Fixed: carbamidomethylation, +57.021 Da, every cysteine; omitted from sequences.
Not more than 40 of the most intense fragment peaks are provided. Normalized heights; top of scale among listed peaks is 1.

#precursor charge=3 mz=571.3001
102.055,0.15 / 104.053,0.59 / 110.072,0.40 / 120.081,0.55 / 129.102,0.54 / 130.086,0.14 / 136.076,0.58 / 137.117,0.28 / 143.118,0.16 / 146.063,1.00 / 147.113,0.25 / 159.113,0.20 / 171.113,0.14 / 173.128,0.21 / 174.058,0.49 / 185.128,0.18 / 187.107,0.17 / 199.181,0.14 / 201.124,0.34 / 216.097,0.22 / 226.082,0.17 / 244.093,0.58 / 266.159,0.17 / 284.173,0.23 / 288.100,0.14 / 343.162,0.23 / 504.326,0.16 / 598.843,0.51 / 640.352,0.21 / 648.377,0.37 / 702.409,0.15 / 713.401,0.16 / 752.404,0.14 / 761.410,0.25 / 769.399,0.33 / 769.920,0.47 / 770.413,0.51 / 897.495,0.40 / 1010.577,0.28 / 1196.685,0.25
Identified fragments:
  147.113 y1 +K
  284.173 y2 +H
  640.352 y5 +GWL
  769.399 y6 +E
  897.495 y7 +K
  1010.577 y8 +I
  1196.685 y10 +SV
  598.843 y10^2+
  648.377 y11^2+ +V
  769.920 y13^2+ +NE
  174.058 b1 +[+42.0106]-M
  288.100 b2 +N
  129.102 y1-H2O
  130.086 y1-NH3
  266.159 y2-H2O
  761.410 y13-NH3^2+
  146.063 a1
  159.113 VS-CO internal
  187.107 VS internal
  216.097 NE-CO internal
  226.082 NE-H2O internal
  244.093 NE internal
  343.162 NEV internal
  102.055 immonium E
  104.053 immonium M
  110.072 immonium H
Best match: [+42.0106]-MNEVSVIKEGWLHK, probability 0.99
Molecular formula: C77H122N20O22S
Theoretical neutral mass: 1710.8763 Da
Intensity explained: 70%
Cleavages seen: 10 of 13
Taxon: Homo sapiens
Measured neutral mass: 1710.878 Da

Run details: The biological material was derived from Homo sapiens. Experimental condition: material: prostate tissue, FFPE radical prostatectomy; extract: whole cell protein extract, FASP digest; method: super-SILAC spike-in, SAX fractionation, Q Exactive. Digestion protease: trypsin. The fragments were produced by HCD.